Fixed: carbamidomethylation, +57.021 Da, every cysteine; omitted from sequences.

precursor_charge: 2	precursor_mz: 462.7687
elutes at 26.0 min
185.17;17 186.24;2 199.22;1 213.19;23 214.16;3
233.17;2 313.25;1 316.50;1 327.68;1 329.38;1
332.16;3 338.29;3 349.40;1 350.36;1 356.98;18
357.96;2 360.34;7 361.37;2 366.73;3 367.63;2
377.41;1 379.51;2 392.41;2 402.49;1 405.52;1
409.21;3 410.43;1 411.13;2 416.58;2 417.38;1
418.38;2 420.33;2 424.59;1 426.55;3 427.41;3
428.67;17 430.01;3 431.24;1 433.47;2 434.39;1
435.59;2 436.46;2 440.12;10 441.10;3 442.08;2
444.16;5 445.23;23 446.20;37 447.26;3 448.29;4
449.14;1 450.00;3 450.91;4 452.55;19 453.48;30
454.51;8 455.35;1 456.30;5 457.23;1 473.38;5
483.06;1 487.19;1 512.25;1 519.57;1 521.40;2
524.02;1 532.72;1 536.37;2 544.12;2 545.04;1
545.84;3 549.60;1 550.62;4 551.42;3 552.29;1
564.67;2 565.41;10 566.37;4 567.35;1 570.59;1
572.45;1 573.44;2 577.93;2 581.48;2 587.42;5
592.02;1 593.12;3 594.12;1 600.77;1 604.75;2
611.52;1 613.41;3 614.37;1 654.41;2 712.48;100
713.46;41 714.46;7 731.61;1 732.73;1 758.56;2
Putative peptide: LVFLNYR
Match probability: 0.85
Mods: none
Theoretical neutral mass: 923.5229 Da
Precursor error: -0.0 ppm
Cleavages seen: 4 of 6
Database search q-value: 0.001
From protein: Putative ribosomal protein L11 (LINJ_27_2140, A4I318)
Precursor neutral mass: 923.523 Da
Fragment matches:
* 185.17 = a2
* 213.19 = b2
* 338.29 = y2
* 356.98 = y5^2+
* 360.34 = b3
* 361.37 = b3 isotope
* 453.48 = parent-H2O^2+
* 473.38 = b4
* 565.41 = y4
* 566.37 = y4 isotope
* 587.42 = b5
* 712.48 = y5
* 713.46 = y5 isotope

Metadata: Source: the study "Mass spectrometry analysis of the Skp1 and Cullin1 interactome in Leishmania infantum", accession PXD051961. The sample under study is from Leishmania infantum. Sample details: material: promastigote cells; genotype: parental Cas9 T7 (untagged control); treatment: anti-myc pull-down, no bait (control); extract: anti-myc immunoprecipitate, on-bead tryptic digest. Proteolytic enzyme: trypsin. Acquisition details: instrument LTQ Orbitrap Velos, fragmentation CID. Fragments were measured at unit resolution, so match them within 0.5 m/z.